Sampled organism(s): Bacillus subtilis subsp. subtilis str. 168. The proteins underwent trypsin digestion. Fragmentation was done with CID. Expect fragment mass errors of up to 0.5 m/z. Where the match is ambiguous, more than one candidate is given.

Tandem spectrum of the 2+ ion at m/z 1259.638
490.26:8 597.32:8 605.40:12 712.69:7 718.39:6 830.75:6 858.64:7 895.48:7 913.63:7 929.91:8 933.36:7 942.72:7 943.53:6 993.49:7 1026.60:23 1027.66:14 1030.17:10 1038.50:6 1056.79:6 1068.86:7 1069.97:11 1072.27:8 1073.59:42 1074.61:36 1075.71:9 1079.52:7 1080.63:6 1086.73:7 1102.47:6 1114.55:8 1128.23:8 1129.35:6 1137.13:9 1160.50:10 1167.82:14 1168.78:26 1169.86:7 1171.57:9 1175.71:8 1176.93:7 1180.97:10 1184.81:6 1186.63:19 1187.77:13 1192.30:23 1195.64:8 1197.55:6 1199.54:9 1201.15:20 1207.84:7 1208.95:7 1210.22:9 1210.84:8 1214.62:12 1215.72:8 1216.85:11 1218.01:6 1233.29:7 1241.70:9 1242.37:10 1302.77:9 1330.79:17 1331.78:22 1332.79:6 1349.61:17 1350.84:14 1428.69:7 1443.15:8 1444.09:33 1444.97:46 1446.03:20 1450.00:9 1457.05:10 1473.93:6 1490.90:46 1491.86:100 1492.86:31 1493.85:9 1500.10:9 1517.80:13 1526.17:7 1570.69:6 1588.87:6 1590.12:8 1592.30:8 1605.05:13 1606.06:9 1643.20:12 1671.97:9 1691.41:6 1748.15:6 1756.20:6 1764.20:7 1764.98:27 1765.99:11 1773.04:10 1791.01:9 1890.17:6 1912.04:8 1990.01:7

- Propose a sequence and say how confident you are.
  - GMDIVIVTTANTDEEARELLTQV, probability 99%

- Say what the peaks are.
  b13 at 1331.78; b22^2 at 1201.15; y13 at 1517.80; b12 at 1216.85; b19^2 at 1030.17; y16-H2O at 1773.04; b21^2 at 1137.13; y16 at 1791.01; y15-H2O at 1671.97; y11 at 1302.77; y7 at 858.64; y14 at 1588.87; y17 at 1890.17; b13 iso1 at 1332.79; b12 iso1 at 1218.01

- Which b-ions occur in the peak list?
  b12, b13, b19, b21 and b22.

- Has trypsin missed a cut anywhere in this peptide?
  Yes: after R17 (1 in all).

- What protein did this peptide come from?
  Large ribosomal subunit protein uL5 (rplE, P12877), residues 151 to 173.